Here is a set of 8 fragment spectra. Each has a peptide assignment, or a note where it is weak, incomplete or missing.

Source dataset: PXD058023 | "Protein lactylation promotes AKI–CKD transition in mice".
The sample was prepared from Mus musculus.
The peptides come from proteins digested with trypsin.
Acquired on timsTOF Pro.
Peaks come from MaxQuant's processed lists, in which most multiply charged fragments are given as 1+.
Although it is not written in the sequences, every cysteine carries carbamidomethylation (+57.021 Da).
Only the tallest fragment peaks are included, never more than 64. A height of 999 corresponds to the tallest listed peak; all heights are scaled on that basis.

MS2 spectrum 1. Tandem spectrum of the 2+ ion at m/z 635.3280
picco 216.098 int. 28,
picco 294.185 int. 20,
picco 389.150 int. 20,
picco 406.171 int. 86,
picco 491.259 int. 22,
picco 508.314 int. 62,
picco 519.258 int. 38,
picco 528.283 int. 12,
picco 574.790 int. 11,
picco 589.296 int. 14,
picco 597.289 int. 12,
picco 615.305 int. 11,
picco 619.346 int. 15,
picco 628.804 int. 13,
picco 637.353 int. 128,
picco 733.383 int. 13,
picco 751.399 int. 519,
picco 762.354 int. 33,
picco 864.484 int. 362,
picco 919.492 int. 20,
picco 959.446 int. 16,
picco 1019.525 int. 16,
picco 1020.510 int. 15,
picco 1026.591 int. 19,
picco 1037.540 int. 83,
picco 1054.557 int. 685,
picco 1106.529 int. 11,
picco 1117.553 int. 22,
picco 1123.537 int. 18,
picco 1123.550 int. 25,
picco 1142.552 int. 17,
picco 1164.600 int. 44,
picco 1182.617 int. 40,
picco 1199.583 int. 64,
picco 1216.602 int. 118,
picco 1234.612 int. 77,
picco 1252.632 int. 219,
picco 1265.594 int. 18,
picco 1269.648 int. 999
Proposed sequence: QSFQEAAK[hydroxyisobutyryl]FK
Estimated confidence: unlikely
Runners-up: QSFQEAAKFK[hydroxyisobutyryl] (unlikely)
Too few site-determining ions to place the modification firmly.
Interpreted peaks (first sequence):
216.098 → b2+
294.185 → y2+
508.314 → y3+
762.354 → b7+
959.446 → b8-NH3+
1037.540 → y8-NH3+
1054.557 → y8+
1106.529 → b9-NH3+
1123.537 → b9+
1269.648 → p+

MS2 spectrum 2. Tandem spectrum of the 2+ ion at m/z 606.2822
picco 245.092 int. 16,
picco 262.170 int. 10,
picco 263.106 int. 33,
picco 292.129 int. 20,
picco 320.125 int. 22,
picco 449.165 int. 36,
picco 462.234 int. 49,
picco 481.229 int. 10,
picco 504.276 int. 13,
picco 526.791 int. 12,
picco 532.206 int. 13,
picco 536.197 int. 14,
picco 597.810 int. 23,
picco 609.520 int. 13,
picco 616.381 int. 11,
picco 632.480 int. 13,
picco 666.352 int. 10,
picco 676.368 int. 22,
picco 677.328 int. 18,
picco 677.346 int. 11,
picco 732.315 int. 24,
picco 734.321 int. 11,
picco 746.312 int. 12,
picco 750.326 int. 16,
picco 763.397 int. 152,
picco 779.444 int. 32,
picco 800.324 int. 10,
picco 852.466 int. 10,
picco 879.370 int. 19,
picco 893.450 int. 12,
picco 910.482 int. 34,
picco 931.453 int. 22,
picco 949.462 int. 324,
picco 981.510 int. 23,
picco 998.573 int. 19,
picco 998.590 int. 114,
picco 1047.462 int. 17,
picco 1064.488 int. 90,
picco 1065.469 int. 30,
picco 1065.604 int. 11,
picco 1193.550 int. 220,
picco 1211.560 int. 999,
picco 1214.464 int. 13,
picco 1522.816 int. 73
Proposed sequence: FDGESK[hydroxyisobutyryl]EWK
Estimated confidence: probable
Molecular formula: C55H78N12O19
Bond coverage: 7 of 8
Interpreted peaks:
245.092 → b2-H2O+
263.106 → b2+
292.129 → a3+
320.125 → b3+
449.165 → b4+
462.234 → y3+
536.197 → b5+
676.368 → y4+
732.315 → b6-H2O+
750.326 → b6+
763.397 → y5+
879.370 → b7+
931.453 → y7-H2O+
949.462 → y7+
1064.488 → y8+
1211.560 → p+

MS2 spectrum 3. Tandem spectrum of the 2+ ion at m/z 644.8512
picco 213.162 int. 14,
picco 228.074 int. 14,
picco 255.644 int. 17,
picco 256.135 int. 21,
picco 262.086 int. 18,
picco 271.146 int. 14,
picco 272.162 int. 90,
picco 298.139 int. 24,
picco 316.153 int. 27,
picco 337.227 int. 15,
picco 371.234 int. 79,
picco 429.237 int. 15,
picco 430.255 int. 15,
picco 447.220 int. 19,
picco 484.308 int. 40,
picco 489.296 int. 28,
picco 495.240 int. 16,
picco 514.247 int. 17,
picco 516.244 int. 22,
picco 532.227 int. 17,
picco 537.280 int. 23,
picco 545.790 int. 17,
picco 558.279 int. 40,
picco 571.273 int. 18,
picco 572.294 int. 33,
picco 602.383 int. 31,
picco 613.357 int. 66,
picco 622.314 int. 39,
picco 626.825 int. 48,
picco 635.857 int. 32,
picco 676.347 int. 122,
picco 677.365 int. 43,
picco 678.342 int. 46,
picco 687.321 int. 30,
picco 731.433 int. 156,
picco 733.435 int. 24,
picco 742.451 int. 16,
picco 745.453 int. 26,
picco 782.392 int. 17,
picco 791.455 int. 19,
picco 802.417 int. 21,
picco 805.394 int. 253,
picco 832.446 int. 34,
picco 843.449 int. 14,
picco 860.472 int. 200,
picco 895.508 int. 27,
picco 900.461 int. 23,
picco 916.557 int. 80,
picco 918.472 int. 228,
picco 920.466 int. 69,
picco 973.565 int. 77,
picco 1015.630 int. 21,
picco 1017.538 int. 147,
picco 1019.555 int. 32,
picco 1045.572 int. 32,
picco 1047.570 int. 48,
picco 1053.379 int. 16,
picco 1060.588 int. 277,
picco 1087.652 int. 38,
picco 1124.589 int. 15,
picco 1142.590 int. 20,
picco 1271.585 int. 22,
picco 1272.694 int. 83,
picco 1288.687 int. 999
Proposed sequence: DLSLEEIQK[hydroxyisobutyryl]K
Estimated confidence: probable
Molecular formula: C56H97N13O21
Bond coverage: 7 of 9
Interpreted peaks:
298.139 → b3-H2O+
316.153 → b3+
429.237 → b4+
489.296 → y3+
558.279 → b5+
602.383 → y4+
635.857 → p-H2O++
687.321 → b6+
731.433 → y5+
782.392 → b7-H2O+
843.449 → y6-NH3+
860.472 → y6+
973.565 → y7+
1060.588 → y8+
1124.589 → b9-H2O+
1142.590 → b9+

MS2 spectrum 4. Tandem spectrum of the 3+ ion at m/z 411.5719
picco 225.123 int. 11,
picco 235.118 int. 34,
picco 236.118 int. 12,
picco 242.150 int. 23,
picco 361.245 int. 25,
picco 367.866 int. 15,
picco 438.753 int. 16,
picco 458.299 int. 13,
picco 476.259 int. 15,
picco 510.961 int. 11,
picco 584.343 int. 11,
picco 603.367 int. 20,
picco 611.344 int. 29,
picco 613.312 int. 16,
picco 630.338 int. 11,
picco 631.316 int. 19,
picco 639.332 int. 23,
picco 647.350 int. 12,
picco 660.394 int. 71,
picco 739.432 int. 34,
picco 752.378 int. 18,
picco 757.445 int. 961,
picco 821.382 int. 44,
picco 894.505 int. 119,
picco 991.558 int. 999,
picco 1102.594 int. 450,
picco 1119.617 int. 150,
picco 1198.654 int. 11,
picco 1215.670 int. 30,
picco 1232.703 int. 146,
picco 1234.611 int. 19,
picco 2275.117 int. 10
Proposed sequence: LQPHPGLEK[hydroxyisobutyryl]K
Estimated confidence: probable
Molecular formula: C56H93N15O16
Bond coverage: 7 of 9
Interpreted peaks:
225.123 → b2-NH3+
235.118 → internal-PH
242.150 → b2+
361.245 → y2+
438.753 → y7-H2O++
476.259 → b4+
603.367 → y4+
611.344 → internal-PGLEK[hydroxyisobutyryl]
613.312 → b6-NH3+
630.338 → b6+
631.316 → internal-PHPGLE
660.394 → y5+
739.432 → y6-H2O+
757.445 → y6+
894.505 → y7+
991.558 → y8+
1102.594 → y9-NH3+
1119.617 → y9+
1232.703 → p+

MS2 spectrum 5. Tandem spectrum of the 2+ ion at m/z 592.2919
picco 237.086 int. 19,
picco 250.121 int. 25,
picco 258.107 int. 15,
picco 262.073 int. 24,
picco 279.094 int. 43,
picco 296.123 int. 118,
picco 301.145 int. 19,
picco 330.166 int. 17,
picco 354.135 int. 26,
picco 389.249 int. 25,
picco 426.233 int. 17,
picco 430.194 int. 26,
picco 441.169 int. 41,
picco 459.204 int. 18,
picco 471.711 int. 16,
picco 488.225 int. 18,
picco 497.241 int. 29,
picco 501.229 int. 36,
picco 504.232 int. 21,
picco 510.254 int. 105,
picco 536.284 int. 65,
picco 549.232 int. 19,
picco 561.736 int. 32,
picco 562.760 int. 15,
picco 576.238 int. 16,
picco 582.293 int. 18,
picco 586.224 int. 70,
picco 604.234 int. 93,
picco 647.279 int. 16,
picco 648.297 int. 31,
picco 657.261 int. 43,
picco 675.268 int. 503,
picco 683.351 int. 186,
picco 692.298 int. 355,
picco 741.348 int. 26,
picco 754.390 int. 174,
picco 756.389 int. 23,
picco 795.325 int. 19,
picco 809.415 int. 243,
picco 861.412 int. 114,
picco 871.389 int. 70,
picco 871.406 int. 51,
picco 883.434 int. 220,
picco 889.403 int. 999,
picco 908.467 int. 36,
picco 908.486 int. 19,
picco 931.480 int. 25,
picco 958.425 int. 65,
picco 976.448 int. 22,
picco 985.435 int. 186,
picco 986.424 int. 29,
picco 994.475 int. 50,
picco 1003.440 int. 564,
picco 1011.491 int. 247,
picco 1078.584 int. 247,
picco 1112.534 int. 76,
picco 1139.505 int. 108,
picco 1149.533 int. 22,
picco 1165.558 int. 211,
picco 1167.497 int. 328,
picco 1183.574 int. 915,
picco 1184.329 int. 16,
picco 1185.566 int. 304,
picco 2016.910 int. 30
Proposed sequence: ATQEAFM[Oxidation]K[hydroxyisobutyryl]R
Estimated confidence: probable
Molecular formula: C50H82N14O17S
Bond coverage: 7 of 8
Interpreted peaks:
389.249 → y2+
430.194 → b4+
497.241 → y7-H2O++
501.229 → b5+
536.284 → y3+
648.297 → b6+
683.351 → y4+
754.390 → y5+
795.325 → b7+
883.434 → y6+
1011.491 → y7+
1112.534 → y8+
1183.574 → p+

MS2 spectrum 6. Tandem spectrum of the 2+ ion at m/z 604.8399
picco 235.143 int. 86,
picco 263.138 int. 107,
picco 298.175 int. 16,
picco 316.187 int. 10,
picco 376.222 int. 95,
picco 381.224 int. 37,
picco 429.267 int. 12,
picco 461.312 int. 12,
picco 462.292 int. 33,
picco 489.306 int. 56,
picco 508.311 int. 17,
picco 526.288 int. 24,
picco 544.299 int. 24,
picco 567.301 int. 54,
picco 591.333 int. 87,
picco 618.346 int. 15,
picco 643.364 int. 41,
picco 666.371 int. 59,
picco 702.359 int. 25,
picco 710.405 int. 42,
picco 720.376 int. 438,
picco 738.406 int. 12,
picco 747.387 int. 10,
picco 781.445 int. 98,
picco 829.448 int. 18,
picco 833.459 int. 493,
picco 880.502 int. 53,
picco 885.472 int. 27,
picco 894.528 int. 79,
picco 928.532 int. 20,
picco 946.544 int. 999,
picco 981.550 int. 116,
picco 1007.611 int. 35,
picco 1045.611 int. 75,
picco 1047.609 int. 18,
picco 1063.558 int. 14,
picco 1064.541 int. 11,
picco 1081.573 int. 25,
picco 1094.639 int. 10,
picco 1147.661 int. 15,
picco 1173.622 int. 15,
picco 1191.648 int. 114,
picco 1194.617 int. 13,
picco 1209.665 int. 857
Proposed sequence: YVLLEEK[hydroxyisobutyryl]TK
Estimated confidence: likely
Runners-up: YVLLEEKTK[hydroxyisobutyryl] (unlikely)
Too few site-determining ions to place the modification firmly.
Interpreted peaks (first sequence):
235.143 → a2+
263.138 → b2+
298.175 → internal-K[hydroxyisobutyryl]T-H2O
316.187 → internal-K[hydroxyisobutyryl]T
376.222 → b3+
461.312 → a4+
462.292 → y3+
489.306 → b4+
591.333 → y4+
618.346 → b5+
702.359 → y5-H2O+
720.376 → y5+
747.387 → b6+
833.459 → y6+
928.532 → y7-H2O+
946.544 → y7+
1045.611 → y8+

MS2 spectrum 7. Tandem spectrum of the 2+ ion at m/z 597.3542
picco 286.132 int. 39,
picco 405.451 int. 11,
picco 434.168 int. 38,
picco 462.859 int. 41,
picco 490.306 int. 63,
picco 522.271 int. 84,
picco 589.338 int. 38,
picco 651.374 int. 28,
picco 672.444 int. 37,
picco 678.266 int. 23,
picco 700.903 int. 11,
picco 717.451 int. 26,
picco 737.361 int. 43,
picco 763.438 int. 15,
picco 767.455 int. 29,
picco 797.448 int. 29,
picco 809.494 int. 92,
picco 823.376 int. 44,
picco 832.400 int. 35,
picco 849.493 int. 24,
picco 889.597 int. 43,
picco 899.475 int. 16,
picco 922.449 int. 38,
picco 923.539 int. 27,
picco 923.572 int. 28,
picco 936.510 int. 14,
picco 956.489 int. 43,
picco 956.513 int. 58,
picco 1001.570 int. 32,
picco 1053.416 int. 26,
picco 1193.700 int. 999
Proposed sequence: DVGLHIK[hydroxyisobutyryl]AVR
Estimated confidence: possible
Interpreted peaks:
490.306 → y8++
522.271 → b5+
672.444 → y5+
809.494 → y6+
849.493 → b7+
1001.570 → b9-H2O+
1193.700 → p+

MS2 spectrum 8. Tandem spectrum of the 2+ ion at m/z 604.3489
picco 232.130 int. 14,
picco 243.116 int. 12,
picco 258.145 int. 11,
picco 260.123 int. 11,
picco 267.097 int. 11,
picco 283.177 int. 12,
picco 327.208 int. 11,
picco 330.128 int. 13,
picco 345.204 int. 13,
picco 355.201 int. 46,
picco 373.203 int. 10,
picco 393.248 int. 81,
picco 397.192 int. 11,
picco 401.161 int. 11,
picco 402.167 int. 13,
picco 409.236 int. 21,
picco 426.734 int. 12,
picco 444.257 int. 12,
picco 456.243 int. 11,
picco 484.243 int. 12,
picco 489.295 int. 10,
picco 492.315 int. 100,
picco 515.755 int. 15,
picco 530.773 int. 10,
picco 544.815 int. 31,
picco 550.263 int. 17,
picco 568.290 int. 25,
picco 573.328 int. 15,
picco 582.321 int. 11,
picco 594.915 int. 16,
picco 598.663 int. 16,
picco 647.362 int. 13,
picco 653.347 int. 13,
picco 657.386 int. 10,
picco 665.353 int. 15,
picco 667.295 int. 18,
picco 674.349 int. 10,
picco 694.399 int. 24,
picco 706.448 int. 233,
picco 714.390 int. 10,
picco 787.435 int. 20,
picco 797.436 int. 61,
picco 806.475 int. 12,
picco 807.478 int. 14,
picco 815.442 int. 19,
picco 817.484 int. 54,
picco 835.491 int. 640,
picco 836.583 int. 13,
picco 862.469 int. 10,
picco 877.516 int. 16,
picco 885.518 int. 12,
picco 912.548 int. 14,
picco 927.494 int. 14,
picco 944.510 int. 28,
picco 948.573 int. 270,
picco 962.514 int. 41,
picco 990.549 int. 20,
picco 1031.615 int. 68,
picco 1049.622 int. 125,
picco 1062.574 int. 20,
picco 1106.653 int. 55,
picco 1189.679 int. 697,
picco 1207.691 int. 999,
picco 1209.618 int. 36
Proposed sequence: TGTIEK[hydroxyisobutyryl]VFVK
Estimated confidence: probable
Molecular formula: C56H94N12O17
Bond coverage: 8 of 9
Interpreted peaks:
232.130 → a3+
260.123 → b3+
355.201 → b4-H2O+
373.203 → b4+
393.248 → y3+
484.243 → b5-H2O+
492.315 → y4+
544.815 → y9-H2O++
706.448 → y5+
797.436 → b7-H2O+
815.442 → b7+
817.484 → y6-H2O+
835.491 → y6+
944.510 → b8-H2O+
948.573 → y7+
962.514 → b8+
1031.615 → y8-H2O+
1049.622 → y8+
1106.653 → y9+
1207.691 → p+